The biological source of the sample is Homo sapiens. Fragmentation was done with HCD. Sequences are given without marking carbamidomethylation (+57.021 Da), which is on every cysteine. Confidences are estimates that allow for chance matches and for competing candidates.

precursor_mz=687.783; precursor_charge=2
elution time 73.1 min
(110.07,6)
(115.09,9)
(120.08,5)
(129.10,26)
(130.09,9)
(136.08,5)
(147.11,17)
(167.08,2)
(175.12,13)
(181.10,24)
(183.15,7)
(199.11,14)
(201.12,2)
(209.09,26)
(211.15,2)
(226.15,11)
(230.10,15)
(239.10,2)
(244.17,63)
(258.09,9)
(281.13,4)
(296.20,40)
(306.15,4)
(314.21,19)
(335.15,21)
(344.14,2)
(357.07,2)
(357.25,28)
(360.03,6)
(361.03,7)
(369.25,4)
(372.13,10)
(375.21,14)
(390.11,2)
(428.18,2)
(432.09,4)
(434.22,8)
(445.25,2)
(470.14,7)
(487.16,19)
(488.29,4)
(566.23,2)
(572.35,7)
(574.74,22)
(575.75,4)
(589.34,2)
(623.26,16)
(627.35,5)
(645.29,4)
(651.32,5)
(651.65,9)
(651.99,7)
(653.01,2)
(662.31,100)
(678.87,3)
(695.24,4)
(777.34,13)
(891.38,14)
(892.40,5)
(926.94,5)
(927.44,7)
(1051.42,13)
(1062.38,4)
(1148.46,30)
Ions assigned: y1 +R (175.12), y2 +C (335.15), y3 +V (434.22), y5 +PM (662.31), y6 +D (777.34), y7 +N (891.38), y8 +C (1051.42), y9 +P (1148.46), y9++ (574.74), y10++ +P (623.26), y9-NH3++ (566.23), b2-H2O (209.09), b3-H2O (306.15), b6-H2O (695.24), a2 (199.11), internal-PCN (372.13), internal-CND (390.11), internal-PCND (487.16)
Matches:
- EPPCNDPMVCR (99%)
Monoisotopic mass: 1373.5526 Da
Intensity explained: 44%
Taxon: Homo sapiens
Observed mass: 1373.551 Da
Residues whose order the peaks leave open: P7-M8